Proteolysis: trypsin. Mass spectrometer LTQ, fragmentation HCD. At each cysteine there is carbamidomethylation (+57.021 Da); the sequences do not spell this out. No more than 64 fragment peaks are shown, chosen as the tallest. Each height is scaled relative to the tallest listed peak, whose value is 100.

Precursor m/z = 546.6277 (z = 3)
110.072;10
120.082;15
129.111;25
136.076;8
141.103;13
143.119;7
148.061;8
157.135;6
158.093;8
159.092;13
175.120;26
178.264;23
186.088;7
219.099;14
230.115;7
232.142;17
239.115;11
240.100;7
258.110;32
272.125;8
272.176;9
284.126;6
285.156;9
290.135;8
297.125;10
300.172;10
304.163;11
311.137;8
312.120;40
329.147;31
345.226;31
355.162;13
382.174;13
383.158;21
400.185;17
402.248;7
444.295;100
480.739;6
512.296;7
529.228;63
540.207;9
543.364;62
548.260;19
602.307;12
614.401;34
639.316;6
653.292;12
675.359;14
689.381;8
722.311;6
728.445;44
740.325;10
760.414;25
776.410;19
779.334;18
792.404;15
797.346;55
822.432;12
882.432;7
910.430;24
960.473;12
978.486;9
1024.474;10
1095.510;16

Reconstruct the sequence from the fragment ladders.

Precursor m/z = 546.6277, charge = 3+, neutral mass = 1636.861 Da.

y series, read from the C-terminus, beginning at water plus a proton (19.018):
y1 175.120: +156.102 = R
y2 232.142: +57.022 = G
y3 345.226: +113.084 = L/I
y4 444.295: +99.069 = V
y5 543.364: +99.069 = V
y6 614.401: +71.037 = A
y7 728.445: +114.044 = N
Last y -> MH+ (whole peptide): 909.42 = a gap that this step does not resolve

The b-ion series, read from the N-terminus, with a start of 1.007 (one proton):
b2 239.115: +238.108 = maybe H + T; order not shown
b? 540.207: +301.092 = maybe D + W; order not shown
b? 653.292: +113.085 = L/I
b? 740.325: +87.033 = S
b? 797.346: +57.021 = G
b? 910.430: +113.084 = L/I
b? 1024.474: +114.044 = N
b? 1095.510: +71.036 = A

From these steps alone: {238.108}{301.092}LSGLNAVVLGR. L = Leu or Ile.

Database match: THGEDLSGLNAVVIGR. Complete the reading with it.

TH weighs 238.107, for the gap of 238.108.
GED weighs 301.091, for the gap of 301.092.
Whole peptide: calculated 1636.853 Da, measured 1636.861.

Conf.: 99%
Fragment annotation: H immonium 110.07 | y1-NH3+ 158.09 | y1+ 175.12 | internal NA 186.09 | y2+ 232.14 | b2+ 239.12 | internal GLN 285.16 | y3+ 345.23 | y4+ 444.30 | b5+ 540.21 | y5+ 543.36 | b11++ 548.26 | y6+ 614.40 | b6+ 653.29 | b7-H2O+ 722.31 | y7+ 728.45 | b7+ 740.33 | b8-H2O+ 779.33 | b8+ 797.35 | a9+ 882.43 | b9+ 910.43 | b10+ 1024.47 | b11+ 1095.51